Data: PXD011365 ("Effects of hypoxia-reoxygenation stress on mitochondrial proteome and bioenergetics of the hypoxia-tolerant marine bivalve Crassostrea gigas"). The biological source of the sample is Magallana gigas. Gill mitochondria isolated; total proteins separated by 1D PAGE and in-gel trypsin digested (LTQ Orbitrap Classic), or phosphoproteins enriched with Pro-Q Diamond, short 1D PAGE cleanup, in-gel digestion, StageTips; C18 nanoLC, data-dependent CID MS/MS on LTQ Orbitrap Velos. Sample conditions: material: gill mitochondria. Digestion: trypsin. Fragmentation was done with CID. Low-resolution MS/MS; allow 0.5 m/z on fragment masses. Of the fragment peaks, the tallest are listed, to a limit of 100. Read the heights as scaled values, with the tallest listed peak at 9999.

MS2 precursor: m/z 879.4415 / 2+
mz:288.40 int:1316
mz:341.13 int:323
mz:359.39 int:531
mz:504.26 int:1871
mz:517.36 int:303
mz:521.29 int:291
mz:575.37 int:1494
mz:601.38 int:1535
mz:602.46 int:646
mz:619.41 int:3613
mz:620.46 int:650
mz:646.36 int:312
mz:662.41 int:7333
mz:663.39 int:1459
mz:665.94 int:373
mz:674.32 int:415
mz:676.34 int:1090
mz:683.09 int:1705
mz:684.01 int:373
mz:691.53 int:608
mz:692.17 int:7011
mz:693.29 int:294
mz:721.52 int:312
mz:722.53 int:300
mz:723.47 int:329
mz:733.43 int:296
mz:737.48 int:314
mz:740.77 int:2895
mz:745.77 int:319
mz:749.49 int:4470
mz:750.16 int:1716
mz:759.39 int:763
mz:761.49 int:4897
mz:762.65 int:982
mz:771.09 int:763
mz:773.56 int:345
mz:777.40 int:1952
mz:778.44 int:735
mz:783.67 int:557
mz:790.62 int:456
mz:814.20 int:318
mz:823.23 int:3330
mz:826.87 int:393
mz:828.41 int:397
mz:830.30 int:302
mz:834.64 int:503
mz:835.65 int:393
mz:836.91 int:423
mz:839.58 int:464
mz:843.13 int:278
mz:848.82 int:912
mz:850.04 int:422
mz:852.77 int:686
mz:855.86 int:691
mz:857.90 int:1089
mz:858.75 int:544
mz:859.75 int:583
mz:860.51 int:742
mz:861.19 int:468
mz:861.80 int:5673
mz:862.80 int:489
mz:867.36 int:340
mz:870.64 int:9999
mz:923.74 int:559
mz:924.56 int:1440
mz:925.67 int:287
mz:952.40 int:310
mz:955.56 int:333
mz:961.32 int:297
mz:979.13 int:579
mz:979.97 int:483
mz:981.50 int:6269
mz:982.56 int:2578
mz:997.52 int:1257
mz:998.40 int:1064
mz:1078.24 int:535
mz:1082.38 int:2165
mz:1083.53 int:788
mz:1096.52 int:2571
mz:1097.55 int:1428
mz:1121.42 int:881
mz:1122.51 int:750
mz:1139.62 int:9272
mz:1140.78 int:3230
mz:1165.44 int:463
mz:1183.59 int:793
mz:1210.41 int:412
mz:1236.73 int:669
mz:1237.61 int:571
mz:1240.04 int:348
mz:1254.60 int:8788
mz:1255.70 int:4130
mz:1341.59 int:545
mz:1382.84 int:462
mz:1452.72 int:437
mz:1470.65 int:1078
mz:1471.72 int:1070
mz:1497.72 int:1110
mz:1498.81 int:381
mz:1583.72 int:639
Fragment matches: y(2) +LR = 288.40, y(5) +ASE = 575.37, y(6) +S = 662.41, y(7) +V = 761.49, y(8) +Y = 924.56, y(9) +G = 981.50, y(10) +T = 1082.38, y(11) +G = 1139.62, y(12) +D = 1254.60, y(13) +K = 1382.84, y(13)²⁺ = 692.17, y(14) +D = 1497.72, y(14)²⁺ = 749.49, y(15)²⁺ +F = 823.23, b(5) = 619.41, b(6) +G = 676.34, b(7) +T = 777.40, b(9) +GY = 997.52, b(10) +V = 1096.52, b(11) +S = 1183.59, b(13) +AS = 1341.59, b(14) +E = 1470.65, b(15) +L = 1583.72, y(13)-H2O²⁺ = 683.09, b(5)-H2O = 601.38, b(7)-H2O = 759.39, b(14)-H2O = 1452.72, y(4) or b(4) = 504.26, precursor-H2O²⁺ = 870.64, b(5)-H2O 13C = 602.46, b(5) 13C = 620.46, y(6) 13C = 663.39, y(7) 13C = 762.65, b(7) 13C = 778.44, y(8) 13C = 925.67, y(9) 13C = 982.56, y(10) 13C = 1083.53, b(10) 13C = 1097.55, y(11) 13C = 1140.78, y(12) 13C = 1255.70, b(14) 13C = 1471.72, y(14) 13C = 1498.81
Possible identities: {"IFDKDGTGYVSASELR": 0.99}
Theoretical neutral mass: 1756.8632 Da; Intensity explained: 75%; Backbone bonds with an ion: 14 of 15; Precursor neutral mass: 1756.868 Da; Order taken from the database: A12-S13